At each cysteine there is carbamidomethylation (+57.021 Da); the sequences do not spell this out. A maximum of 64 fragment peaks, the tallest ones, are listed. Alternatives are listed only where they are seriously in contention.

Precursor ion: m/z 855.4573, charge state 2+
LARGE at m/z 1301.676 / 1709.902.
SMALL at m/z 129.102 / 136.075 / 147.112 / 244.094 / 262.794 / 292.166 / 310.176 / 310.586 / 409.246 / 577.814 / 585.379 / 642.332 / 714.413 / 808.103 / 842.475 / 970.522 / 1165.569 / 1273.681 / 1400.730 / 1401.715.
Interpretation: TRLTLEQQTTEVYK, probability 99%
Molecular formula: C74H124N20O26
Calculated mass: 1708.8996 Da
Precursor mass error: +0.3 ppm
Share of listed intensity explained: 93%
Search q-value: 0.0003
Protein: Eukaryotic translation initiation factor 5B isoform X1 (LOC113501087, A0A7E5WB13)
Residues: 178-191
Taxon: Trichoplusia ni
Ion assignments: 129.102 [y1-H2O]; 136.075 [Y immonium]; 147.112 [y1]; 292.166 [y2-H2O]; 310.176 [y2]; 409.246 [y3]; 577.814 [b10-H2O++]; 585.379 [b5]; 642.332 [b11-H2O++]; 714.413 [b6]; 842.475 [b7]; 970.522 [b8]; 1273.681 [a11]; 1301.676 [b11]; 1400.730 [b12]; 1709.902 [p]

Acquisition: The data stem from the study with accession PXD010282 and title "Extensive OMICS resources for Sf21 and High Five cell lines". Organisms in this study: Spodoptera frugiperda and Trichoplusia ni. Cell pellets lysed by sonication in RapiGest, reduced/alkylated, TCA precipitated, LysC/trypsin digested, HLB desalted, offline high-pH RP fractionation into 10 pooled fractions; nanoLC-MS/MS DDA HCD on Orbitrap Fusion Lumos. Recorded for this sample: strain: High Five; material: cells; extract: tryptic peptides, high pH reversed-phase prefractionated; method: MaxQuant Andromeda peak list, HCD FTMS. Digestion enzyme: trypsin. Note that fragments of known charge are reported as if singly charged.